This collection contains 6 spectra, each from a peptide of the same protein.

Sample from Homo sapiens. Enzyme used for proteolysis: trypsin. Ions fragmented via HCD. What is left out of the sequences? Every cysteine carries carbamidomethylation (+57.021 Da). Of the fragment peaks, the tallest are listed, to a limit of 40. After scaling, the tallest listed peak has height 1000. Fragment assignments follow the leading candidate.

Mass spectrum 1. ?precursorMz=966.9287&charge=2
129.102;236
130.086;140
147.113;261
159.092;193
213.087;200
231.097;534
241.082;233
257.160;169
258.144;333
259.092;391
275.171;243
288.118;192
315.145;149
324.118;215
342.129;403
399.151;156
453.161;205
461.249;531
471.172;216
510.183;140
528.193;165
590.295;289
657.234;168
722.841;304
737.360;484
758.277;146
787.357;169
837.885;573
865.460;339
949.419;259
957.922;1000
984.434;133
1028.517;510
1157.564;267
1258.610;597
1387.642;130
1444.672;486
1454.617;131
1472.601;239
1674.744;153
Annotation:
  147.113 y1 +K
  275.171 y2 +Q
  461.249 y3 +W
  590.295 y4 +E
  737.360 y5 +F
  865.460 y6 +K
  1028.517 y7 +Y
  1157.564 y8 +E
  1258.610 y9 +T
  1387.642 y10 +E
  1444.672 y11 +G
  722.841 y11++
  787.357 y12++ +E
  1674.744 y13 +T
  837.885 y13++
  259.092 b2 +EE
  1472.601 b12
  129.102 y1-H2O
  130.086 y1-NH3
  257.160 y2-H2O
  258.144 y2-NH3
  241.082 b2-H2O
  342.129 b3-H2O
  471.172 b4-H2O
  528.193 b5-H2O
  657.234 b6-H2O
  758.277 b7-H2O
  231.097 a2
  957.922 p-H2O++
  288.118 int TEG
  315.145 int WQ
  159.092 imm(W)
Assignment: EETEGETEYKFEWQK (0.99)

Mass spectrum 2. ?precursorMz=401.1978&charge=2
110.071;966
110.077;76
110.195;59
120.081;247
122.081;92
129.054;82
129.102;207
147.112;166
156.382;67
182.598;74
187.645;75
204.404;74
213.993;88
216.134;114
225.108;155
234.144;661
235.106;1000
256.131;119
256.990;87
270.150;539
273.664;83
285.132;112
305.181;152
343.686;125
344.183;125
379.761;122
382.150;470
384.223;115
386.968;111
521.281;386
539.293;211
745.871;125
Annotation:
  147.112 y1 +K
  234.144 y2 +S
  305.181 y3 +A
  539.293 y5 +HP
  270.150 y5++
  343.686 y6++ +F
  129.102 y1-H2O
  216.134 y2-H2O
  384.223 y4-H2O
  521.281 y5-H2O
  382.150 b3-H2O
  235.106 a2
  256.131 int PAS
  285.132 int FH
  110.071 imm(H)
  120.081 imm(F)
Assignment: DFHPASK (0.99)

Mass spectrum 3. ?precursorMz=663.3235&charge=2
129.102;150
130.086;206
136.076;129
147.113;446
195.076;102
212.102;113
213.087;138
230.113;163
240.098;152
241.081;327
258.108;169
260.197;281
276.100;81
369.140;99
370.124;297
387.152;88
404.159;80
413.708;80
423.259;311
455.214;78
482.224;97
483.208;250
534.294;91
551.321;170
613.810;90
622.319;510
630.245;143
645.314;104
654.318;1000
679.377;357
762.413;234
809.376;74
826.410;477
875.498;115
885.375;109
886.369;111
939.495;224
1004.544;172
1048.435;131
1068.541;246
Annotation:
  147.113 y1 +K
  260.197 y2 +L
  423.259 y3 +Y
  551.321 y4 +Q
  679.377 y5 +Q
  826.410 y6 +M(+15.99)
  413.708 y6++
  939.495 y7 +L
  1068.541 y8 +E
  258.108 b2 +QE
  387.152 b3 +E
  129.102 y1-H2O
  130.086 y1-NH3
  534.294 y4-NH3
  762.413 y6-CH4SO
  875.498 y7-CH4SO
  1004.544 y8-CH4SO
  240.098 b2-H2O
  241.081 b2-NH3
  369.140 b3-H2O
  370.124 b3-NH3
  482.224 b4-H2O
  483.208 b4-NH3
  630.245 b5-NH3
  885.375 b7-H2O
  886.369 b7-NH3
  1048.435 b8-H2O
  230.113 a2
  654.318 p-H2O++
  276.100 int M(+15.99)Q
  404.159 int M(+15.99)QQ
  136.076 imm(Y)
Assignment: QEELM(+15.99)QQYLK (0.99)

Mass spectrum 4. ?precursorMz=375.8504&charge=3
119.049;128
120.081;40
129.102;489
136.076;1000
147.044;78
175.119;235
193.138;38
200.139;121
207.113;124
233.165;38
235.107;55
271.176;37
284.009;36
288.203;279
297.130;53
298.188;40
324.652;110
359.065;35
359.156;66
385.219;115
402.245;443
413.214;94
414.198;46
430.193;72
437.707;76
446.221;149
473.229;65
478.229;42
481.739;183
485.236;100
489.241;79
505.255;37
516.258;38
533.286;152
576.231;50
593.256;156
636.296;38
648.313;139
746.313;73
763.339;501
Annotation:
  175.119 y1 +R
  288.203 y2 +I
  402.245 y3 +N
  533.286 y4 +M
  648.313 y5 +D
  763.339 y6 +D
  446.221 y7++ +K
  481.739 y8++ +A
  235.107 b2 +YA
  478.229 b4 +KD
  593.256 b5 +D
  297.130 b5++
  271.176 y2-NH3
  385.219 y3-NH3
  516.258 y4-NH3
  746.313 y6-NH3
  437.707 y7-NH3++
  473.229 y8-NH3++
  576.231 b5-NH3
  207.113 a2
  200.139 int AK
  359.156 int KDD
  430.193 int AKDD
  136.076 imm(Y)
Assignment: YAKDDMNIR (0.99)

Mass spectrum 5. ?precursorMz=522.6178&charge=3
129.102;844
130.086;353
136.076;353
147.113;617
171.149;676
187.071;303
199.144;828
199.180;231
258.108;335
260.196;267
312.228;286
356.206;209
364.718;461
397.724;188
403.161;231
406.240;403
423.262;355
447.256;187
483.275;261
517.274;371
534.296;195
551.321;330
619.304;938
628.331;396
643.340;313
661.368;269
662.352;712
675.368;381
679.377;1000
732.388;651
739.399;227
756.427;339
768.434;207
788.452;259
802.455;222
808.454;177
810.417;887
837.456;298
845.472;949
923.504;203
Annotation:
  147.113 y1 +K
  260.196 y2 +L
  423.262 y3 +Y
  551.321 y4 +Q
  679.377 y5 +Q
  810.417 y6 +M
  923.504 y7 +L
  129.102 b2++ +KK
  643.340 b5 +QEE
  756.427 b6 +L
  130.086 y1-NH3
  534.296 y4-NH3
  662.352 y5-NH3
  739.399 b6-NH3
  258.108 int QE
  136.076 imm(Y)
Assignment: KKQEELMQQYLK (0.99)

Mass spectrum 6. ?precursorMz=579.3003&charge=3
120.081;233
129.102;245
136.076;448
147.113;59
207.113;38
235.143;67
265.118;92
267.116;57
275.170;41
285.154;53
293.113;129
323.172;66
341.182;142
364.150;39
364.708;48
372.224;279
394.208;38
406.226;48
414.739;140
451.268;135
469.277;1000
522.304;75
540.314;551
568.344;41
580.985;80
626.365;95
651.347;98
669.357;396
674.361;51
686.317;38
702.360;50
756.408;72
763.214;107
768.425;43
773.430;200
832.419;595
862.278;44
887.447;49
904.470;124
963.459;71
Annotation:
  147.113 y1 +K
  275.170 y3 +GA
  372.224 y4 +P
  469.277 y5 +P
  235.143 y5++
  540.314 y6 +A
  669.357 y7 +E
  832.419 y8 +Y
  963.459 y9 +M
  626.365 b6
  773.430 b7 +F
  904.470 b8 +M
  129.102 y1-H2O
  651.347 y7-H2O
  756.408 b7-NH3
  887.447 b8-NH3
  265.118 int YE-CO
  285.154 int NGL
  293.113 int YE
  323.172 int APPG
  364.150 int YEA
  120.081 imm(F)
  136.076 imm(Y)
Assignment: VKNGLNFMYEAPPGAK (0.99)

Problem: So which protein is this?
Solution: Corepressor interacting with RBPJ 1 (CIR1, Q86X95).

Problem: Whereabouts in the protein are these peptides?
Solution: DFHPASK (13-19), KKQEELMQQYLK (37-48), QEELMQQYLK (39-48), VKNGLNFMYEAPPGAK (64-79), EETEGETEYKFEWQK (86-100), YAKDDMNIR (107-115).

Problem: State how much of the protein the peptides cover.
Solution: In residues: 59 of 450, or 13%.